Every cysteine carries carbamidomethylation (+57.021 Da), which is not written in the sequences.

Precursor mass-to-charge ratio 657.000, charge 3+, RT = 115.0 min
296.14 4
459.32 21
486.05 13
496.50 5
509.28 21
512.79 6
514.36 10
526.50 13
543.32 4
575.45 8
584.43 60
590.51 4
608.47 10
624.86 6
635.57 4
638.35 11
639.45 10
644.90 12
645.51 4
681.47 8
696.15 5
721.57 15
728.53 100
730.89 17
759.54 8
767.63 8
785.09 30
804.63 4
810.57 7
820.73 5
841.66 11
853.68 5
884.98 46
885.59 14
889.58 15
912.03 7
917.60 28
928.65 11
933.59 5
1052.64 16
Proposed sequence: LSSLLPLYHWAGPDEDR
Probability correct: 0.90
Theoretical neutral mass: 1967.9741 Da; Matched intensity: 51%; Bond coverage: 7 of 16; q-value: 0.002; Source protein: Protein IolH (iolH, P42418); Neutral mass: 1967.978 Da; Residues whose order the peaks leave open: P6-H9, A11-R17
Fragment assignments:
mz,ion
486.05,y12^3
512.79,b9^2
514.36,b5
584.43,y15-H2O^3
590.51,y15^3
728.53,y12^2
759.54,y7
785.09,y13^2
841.66,y14^2
884.98,y15^2
928.65,y16^2

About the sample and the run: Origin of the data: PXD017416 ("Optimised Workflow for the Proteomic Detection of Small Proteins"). In terms of species, the sample is from Bacillus subtilis subsp. subtilis str. 168. Experimental condition: strain: 168 trp+; material: cells; extract: trypsin digest; method: LTQ Orbitrap Elite, CID. Digested with trypsin. Peptide fragmentation: CID. Low-resolution MS/MS; allow 0.5 m/z on fragment masses.